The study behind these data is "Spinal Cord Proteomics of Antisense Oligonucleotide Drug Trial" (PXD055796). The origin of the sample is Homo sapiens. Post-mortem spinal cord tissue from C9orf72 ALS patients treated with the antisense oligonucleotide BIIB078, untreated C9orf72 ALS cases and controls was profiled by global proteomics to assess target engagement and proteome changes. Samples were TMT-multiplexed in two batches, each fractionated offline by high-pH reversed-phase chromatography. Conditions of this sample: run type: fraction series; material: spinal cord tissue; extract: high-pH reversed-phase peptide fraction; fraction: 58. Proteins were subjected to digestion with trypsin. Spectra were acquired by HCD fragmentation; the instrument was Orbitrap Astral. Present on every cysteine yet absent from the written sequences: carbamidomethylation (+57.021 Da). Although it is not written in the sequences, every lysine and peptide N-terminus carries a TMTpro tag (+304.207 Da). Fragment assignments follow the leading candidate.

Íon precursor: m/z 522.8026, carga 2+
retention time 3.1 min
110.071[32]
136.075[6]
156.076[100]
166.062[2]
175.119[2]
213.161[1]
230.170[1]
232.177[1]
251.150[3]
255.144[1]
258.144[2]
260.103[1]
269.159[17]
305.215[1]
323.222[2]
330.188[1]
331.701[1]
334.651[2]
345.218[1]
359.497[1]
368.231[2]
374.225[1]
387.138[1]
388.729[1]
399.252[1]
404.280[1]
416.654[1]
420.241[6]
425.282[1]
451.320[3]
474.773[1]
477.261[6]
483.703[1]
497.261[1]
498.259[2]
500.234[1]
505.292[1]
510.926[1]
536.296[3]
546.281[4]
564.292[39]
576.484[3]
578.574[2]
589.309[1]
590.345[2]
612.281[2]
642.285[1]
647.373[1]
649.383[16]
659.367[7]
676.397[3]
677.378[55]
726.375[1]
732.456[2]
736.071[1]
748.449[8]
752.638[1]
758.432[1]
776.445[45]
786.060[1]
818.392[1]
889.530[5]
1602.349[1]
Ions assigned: {"156.076": "y1 +H", "269.159": "y2 +I", "368.231": "y3 +V", "420.241": "b1 +D", "477.261": "b2 +G", "564.292": "b3 +S", "677.378": "b4 +I", "776.445": "b5 +V", "889.530": "b6 +I", "251.150": "y2-H2O", "546.281": "b3-H2O", "659.367": "b4-H2O", "758.432": "b5-H2O", "536.296": "a3", "649.383": "a4", "748.449": "a5", "213.161": "internal-IV", "258.144": "internal-GSI", "110.071": "H immonium", "305.215": "tag ion"}
Candidate: DGSIVIH
Confidence: firm, 99%
Modifications: only the fixed ones
Calculated monoisotopic mass: 1043.5936 Da
Share of listed intensity explained: 84%
Backbone bonds with an ion: 6 of 6
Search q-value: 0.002
Protein match: Myelin protein P0 (MPZ, P25189)
Organism: Homo sapiens